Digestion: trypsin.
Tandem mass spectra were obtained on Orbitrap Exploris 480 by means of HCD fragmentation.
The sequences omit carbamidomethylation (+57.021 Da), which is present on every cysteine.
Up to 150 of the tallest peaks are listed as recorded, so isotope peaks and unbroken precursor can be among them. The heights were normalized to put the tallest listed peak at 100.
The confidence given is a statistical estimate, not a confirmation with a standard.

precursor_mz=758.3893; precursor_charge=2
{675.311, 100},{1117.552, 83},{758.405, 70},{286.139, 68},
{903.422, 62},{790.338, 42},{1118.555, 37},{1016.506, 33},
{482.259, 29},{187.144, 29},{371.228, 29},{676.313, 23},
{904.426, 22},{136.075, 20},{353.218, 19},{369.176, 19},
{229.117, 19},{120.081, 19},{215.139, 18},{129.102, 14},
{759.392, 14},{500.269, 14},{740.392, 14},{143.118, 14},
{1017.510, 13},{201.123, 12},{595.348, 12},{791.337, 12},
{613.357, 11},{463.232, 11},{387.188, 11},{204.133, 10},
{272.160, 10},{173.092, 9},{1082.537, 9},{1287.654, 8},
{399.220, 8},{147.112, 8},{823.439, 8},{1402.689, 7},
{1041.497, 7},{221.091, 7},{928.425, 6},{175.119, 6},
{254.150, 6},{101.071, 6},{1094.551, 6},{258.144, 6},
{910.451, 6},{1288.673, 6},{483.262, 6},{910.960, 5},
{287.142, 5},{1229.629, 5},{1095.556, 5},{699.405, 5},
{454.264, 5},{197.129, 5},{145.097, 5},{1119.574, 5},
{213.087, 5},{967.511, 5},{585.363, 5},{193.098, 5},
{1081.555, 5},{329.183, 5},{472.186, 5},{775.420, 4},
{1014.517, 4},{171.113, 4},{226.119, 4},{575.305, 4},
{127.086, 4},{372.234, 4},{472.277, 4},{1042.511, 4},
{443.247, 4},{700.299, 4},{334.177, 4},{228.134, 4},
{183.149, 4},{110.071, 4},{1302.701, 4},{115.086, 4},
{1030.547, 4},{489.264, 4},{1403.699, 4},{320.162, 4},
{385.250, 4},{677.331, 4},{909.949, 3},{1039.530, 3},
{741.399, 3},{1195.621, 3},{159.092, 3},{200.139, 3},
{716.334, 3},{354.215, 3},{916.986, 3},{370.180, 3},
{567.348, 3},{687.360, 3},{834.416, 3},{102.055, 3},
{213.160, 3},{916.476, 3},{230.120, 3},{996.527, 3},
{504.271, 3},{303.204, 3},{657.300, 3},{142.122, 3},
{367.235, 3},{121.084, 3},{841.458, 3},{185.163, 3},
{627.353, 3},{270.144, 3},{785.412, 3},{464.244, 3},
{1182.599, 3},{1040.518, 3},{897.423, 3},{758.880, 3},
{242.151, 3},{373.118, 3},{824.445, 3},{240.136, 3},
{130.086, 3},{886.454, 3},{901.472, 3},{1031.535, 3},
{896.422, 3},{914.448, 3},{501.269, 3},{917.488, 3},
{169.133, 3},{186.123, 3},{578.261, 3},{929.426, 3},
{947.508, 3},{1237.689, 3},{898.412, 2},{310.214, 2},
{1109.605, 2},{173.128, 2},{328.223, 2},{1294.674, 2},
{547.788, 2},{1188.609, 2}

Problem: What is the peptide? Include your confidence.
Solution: IDGITILDPDCVGK (0.99)

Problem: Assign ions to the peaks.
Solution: y1-H2O at 129.102; y1-NH3 at 130.086; GI-CO internal at 143.118; y1 at 147.112; GI internal at 171.113; y2-H2O at 186.123; IT-CO internal at 187.144; IT-H2O internal at 197.129; a2 at 201.123; y2 at 204.133; DP internal at 213.087; IT internal at 215.139; b2 at 229.117; b2 13C at 230.120; GIT-H2O internal at 254.150; a3 at 258.144; GIT internal at 272.160; b3 at 286.139; b3 13C at 287.142; y3 at 303.204; ITI-H2O internal at 310.214; ITI internal at 328.223; a4 at 371.228; a4 13C at 372.234; PDC internal at 373.118; DGIT internal at 387.188; b4 at 399.220; TILD internal at 443.247; y4 at 463.232; PDCV internal at 472.186; a5 at 472.277; b5-H2O at 482.259; b5-H2O 13C at 483.262; b5 at 500.269; b5 13C at 501.269; y5 at 578.261; a6 at 585.363; b6-H2O at 595.348; b6 at 613.357; y6-H2O at 657.300; y6 at 675.311; y6 13C at 676.313; y7 at 790.338; y7 13C at 791.337; b8 at 841.458; y8 at 903.422; y8 13C at 904.426; y9 at 1016.506; y9 13C at 1017.510; y10 at 1117.552; y10 13C at 1118.555; y12 at 1287.654; y13 at 1402.689; y13 13C at 1403.699

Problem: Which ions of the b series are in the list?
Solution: b2, b3, b4, b5, b6 and b8.

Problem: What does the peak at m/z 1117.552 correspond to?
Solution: Identity of m/z 1117.552: y10 - the last 10 residues (TILDPDCVGK), charge 1+.

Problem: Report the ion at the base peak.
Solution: The peak at m/z 675.311 comes from y6, that is, the last 6 residues (PDCVGK), charge 1+.

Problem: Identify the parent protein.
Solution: 3-phosphoshikimate 1-carboxyvinyltransferase (aroA, B5ZS37, Rhizobium leguminosarum), residues 387 to 400 (not unique: other genes encoding it, 1).